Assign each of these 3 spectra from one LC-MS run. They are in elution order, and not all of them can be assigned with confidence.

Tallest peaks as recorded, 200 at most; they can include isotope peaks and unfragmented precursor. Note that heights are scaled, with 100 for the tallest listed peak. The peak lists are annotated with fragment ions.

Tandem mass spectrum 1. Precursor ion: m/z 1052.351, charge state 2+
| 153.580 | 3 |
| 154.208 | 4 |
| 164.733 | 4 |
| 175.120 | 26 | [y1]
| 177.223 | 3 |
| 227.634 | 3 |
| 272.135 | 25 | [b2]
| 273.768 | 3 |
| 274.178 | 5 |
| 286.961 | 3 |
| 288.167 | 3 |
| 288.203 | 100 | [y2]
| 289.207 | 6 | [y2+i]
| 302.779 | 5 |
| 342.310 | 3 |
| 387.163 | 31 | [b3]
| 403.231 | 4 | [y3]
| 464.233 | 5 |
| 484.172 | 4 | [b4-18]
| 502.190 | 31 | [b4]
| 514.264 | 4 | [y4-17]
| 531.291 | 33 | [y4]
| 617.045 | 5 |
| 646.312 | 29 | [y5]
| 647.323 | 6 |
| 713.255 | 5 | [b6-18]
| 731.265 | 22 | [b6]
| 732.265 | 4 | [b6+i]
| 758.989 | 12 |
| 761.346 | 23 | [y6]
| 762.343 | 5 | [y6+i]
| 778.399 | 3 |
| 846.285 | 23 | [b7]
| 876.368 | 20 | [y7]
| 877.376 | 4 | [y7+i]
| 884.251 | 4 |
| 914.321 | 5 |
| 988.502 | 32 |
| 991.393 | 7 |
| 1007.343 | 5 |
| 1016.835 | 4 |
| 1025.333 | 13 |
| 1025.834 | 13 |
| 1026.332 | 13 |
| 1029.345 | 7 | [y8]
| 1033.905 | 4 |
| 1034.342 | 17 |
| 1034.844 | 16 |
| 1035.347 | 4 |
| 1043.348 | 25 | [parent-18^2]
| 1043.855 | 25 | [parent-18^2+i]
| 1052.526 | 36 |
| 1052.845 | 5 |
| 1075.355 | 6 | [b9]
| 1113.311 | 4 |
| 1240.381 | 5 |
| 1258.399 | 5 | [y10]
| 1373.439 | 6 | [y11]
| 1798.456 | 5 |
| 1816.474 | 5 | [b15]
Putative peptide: RDDDNDDNDDDDDQDIR with a calcium ion in place of two protons (+37.947 Da) (unlocalised)
Estimated probability: 0.90
Measured neutral mass: 2102.687 Da

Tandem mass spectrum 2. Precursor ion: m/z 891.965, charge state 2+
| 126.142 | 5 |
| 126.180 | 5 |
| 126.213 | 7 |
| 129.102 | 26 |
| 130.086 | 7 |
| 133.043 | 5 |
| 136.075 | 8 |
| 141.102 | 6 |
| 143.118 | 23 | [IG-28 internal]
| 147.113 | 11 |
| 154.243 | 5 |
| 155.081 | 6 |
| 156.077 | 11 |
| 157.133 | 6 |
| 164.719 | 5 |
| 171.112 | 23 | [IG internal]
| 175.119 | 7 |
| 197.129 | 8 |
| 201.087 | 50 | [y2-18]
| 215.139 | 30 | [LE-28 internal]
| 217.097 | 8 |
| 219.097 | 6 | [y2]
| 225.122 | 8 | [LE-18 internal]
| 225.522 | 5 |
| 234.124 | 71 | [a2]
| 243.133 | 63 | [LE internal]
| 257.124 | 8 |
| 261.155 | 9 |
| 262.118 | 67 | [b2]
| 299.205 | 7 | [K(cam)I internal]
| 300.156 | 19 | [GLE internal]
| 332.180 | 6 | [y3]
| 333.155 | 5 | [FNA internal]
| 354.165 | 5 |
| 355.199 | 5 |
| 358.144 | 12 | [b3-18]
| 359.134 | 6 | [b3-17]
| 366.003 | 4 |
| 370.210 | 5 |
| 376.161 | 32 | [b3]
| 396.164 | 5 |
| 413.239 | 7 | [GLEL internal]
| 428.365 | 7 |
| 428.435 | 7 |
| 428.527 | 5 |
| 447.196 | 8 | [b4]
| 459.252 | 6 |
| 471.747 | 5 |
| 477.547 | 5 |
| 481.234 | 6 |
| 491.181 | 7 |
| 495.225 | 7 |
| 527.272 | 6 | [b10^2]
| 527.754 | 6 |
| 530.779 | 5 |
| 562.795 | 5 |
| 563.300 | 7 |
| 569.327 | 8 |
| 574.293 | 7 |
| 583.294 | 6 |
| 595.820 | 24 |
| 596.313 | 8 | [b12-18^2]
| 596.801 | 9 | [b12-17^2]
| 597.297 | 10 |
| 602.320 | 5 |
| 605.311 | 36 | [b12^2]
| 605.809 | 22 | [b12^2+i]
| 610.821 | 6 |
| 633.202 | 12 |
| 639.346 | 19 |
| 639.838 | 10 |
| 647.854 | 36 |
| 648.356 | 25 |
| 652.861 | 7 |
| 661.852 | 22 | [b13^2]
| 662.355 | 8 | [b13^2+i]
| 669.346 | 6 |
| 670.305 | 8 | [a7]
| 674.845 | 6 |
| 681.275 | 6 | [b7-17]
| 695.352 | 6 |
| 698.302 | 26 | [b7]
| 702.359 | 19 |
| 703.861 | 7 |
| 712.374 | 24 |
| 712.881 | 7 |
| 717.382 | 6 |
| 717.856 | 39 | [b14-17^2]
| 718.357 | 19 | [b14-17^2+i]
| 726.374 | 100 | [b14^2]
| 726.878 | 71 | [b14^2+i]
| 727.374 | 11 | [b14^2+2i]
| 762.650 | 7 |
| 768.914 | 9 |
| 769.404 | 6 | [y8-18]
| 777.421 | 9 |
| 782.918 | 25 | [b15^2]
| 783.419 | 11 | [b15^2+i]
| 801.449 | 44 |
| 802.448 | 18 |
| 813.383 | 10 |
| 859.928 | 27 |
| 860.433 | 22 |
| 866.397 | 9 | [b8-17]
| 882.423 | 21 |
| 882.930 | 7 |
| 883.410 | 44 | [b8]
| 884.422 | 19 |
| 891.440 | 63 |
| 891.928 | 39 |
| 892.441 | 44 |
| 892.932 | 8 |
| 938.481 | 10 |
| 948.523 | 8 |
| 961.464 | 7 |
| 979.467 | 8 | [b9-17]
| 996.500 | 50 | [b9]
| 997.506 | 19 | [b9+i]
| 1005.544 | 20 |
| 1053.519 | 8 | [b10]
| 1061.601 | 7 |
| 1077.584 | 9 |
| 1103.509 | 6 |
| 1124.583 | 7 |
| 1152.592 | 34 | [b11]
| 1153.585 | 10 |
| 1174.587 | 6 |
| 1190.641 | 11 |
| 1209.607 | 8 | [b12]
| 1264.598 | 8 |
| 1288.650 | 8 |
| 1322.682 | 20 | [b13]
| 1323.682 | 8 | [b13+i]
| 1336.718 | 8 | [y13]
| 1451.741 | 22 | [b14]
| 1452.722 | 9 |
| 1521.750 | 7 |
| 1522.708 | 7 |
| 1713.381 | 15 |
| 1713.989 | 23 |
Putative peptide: NFNAGGHK(cam)IGVGLELEA
Estimated probability: 0.75
Measured neutral mass: 1781.915 Da

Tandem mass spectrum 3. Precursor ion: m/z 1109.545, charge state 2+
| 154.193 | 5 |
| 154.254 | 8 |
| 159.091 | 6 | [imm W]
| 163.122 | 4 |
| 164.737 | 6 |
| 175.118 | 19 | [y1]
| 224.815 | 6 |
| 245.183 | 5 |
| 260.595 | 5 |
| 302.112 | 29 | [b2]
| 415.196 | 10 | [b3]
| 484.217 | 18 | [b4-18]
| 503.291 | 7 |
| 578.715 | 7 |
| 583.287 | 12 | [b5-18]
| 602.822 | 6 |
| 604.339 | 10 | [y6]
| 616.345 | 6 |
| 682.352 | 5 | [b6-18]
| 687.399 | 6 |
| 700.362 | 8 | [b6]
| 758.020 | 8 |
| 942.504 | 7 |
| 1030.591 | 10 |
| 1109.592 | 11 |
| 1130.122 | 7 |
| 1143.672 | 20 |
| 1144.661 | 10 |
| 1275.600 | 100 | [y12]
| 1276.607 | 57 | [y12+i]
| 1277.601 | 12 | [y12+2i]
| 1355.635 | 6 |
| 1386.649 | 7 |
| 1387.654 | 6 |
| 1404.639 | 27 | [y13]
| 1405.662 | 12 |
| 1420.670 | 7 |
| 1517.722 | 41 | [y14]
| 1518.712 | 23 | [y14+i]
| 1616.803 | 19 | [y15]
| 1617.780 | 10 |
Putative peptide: DWLSVVLEPLC(cam)DADSSALAR picked at isotope +1
Estimated probability: 0.90
Measured neutral mass: 2217.075 Da (M+1 peak)

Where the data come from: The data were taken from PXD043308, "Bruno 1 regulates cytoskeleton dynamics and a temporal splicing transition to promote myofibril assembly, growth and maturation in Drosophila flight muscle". The sample was obtained from Drosophila melanogaster. Sample conditions: material: flight muscle. The peptides result from digestion with trypsin. Instrument and fragmentation method: Q Exactive HF, HCD.